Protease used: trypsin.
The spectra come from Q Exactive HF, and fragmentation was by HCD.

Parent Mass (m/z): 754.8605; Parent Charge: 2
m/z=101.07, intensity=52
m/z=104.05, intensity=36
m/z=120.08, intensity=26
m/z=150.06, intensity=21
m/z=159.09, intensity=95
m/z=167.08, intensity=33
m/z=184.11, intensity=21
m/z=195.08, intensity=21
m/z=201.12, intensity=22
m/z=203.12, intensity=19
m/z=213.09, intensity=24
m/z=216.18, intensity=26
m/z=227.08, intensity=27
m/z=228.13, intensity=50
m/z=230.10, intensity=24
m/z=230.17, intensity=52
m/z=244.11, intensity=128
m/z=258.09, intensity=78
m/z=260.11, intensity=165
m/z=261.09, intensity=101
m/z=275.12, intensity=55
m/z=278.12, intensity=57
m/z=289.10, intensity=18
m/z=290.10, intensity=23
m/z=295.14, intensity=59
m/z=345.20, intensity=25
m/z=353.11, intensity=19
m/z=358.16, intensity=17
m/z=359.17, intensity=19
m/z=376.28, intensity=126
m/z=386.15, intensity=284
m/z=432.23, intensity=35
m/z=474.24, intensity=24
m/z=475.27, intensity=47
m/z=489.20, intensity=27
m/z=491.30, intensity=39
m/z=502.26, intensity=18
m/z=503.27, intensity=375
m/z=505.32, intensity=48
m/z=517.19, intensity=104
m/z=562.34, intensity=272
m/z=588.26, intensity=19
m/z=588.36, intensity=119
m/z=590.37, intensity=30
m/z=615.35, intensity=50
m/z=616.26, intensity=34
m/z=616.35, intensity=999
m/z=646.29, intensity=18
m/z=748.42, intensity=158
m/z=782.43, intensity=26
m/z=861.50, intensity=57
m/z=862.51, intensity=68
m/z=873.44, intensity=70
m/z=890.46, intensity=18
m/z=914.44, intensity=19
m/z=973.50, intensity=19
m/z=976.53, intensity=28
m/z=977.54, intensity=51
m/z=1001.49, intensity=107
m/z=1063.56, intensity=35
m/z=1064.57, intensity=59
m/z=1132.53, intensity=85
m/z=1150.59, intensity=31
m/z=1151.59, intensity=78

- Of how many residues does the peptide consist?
  A total of 11 residues.

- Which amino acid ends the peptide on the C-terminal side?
  Methionine, symbol M.

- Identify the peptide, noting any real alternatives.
  [TMT6plex]-DSAIPC[Carbamidomethyl]QMVQM, 99%

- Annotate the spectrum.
  Imm-Q 101.07
Imm-M 104.05
y1+ 150.06
internal-VQ 228.13
internal-PC[Carbamidomethyl]-CO 230.10
tag ion 230.17
internal-PC[Carbamidomethyl] 258.09
y2-H2O+ 260.11
y2-NH3+ 261.09
y2+ 278.12
internal-C[Carbamidomethyl]Q 289.10
b1+ 345.20
y3-H2O+ 359.17
internal-PC[Carbamidomethyl]Q 386.15
b2+ 432.23
a3+ 475.27
b3+ 503.27
internal-PC[Carbamidomethyl]QM 517.19
a4+ 588.36
internal-PC[Carbamidomethyl]QMV 616.26
b4+ 616.35
b6+ 873.44
a7+ 973.50
b7+ 1001.49
b8+ 1132.53

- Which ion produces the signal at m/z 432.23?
  The peak at m/z 432.23 belongs to b2+, i.e. the first 2 residues (DS), charge 1+.

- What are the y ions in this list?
  y1 and y2.

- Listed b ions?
  b1, b2, b3, b4, b6, b7 and b8.